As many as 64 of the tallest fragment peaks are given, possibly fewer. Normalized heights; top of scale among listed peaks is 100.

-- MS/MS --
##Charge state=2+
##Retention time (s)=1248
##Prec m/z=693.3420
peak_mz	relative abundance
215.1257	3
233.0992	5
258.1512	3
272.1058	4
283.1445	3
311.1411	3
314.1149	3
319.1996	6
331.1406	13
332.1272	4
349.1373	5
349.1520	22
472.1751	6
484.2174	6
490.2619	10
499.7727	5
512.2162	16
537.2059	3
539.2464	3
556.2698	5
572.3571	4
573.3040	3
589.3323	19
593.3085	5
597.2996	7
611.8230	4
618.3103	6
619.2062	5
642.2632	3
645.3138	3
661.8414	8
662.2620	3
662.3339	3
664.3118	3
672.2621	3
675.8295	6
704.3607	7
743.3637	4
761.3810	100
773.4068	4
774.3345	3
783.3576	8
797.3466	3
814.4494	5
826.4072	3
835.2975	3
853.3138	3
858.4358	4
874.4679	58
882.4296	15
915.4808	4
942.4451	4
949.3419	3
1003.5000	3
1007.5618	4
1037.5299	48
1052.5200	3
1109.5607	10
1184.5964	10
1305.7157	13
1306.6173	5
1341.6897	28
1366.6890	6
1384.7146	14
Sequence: NSFYLGDVGNATK
Est. probability: 0.99
Modified residues: none | Elemental formula: C61H92N16O21 | Calculated mass: 1384.6623 Da | Precursor error: +5.2 ppm | Matched intensity: 57% | Measured neutral mass: 1384.669 Da
Fragment assignments:
* 283.1445 = internal FY-CO
* 311.1411 = internal FY
* 319.1996 = y3
* 331.1406 = b3-H2O
* 332.1272 = b3-NH3
* 349.1520 = b3
* 484.2174 = a4
* 490.2619 = y5
* 512.2162 = b4
* 589.3323 = y6
* 664.3118 = b6-H2O
* 704.3607 = y7
* 743.3637 = y8-H2O
* 761.3810 = y8
* 797.3466 = b7
* 874.4679 = y9
* 1037.5299 = y10
* 1184.5964 = y11

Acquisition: Peptides were generated by digestion with trypsin. Data acquired on timsTOF Pro.